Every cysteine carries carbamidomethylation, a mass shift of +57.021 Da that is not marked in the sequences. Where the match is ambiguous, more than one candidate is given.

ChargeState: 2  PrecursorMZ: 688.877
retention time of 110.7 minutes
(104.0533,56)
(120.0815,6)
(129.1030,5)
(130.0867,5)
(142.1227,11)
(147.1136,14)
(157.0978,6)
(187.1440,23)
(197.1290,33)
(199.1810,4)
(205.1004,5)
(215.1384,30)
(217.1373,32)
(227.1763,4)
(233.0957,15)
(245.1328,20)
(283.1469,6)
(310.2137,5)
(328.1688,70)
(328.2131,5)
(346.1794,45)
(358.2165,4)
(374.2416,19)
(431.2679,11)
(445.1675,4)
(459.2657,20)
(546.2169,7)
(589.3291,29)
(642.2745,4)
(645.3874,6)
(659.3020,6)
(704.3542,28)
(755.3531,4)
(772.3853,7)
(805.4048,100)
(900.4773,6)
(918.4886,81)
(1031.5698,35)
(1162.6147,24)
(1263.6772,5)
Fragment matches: y_7+ at 805.4048, y_8+ at 918.4886, b_3-H2O+ at 328.1688, imm. M at 104.0533, b_3+ at 346.1794, y_9+ at 1031.5698, b_2-H2O+ at 197.1290, int ML-CO at 217.1373, b_2+ at 215.1384, y_5+ at 589.3291, y_6+ at 704.3542, y_10+ at 1162.6147, a_2+ at 187.1440, int ML at 245.1328, b_4+ at 459.2657, y_3+ at 374.2416, int TM at 233.0957, y_1+ at 147.1136, a_4+ at 431.2679, y_8-H2O+ at 900.4773, y_1-H2O+ at 129.1030, y_11+ at 1263.6772, y_1-NH3+ at 130.0867, int TM-CO at 205.1004, int DSQN at 445.1675, int LL-CO at 199.1810, int LL at 227.1763, int MLL at 358.2165
Candidate: LTMLLTDSQNIK
Probability: 99%
Modifications: none
Explained intensity: 91%
Bond coverage: 9 of 11
Neutral mass: 1375.739 Da
Order taken from the database: S8-Q9, N10-I11

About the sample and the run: The proteins underwent trypsin digestion. Data acquired on Q Exactive.